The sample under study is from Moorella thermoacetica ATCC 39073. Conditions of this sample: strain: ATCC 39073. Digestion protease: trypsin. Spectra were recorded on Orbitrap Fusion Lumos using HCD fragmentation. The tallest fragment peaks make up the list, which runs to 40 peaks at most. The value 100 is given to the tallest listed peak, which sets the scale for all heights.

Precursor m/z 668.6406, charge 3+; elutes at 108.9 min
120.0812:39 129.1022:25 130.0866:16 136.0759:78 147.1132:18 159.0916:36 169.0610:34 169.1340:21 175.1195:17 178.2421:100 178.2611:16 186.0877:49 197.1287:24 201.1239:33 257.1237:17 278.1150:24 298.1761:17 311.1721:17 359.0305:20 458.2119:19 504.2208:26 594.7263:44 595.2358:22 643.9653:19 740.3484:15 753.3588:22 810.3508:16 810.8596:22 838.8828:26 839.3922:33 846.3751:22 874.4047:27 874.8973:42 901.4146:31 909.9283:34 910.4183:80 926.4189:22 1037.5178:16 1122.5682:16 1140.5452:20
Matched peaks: none
Putative peptide: unidentified
Observed mass: 2002.900 Da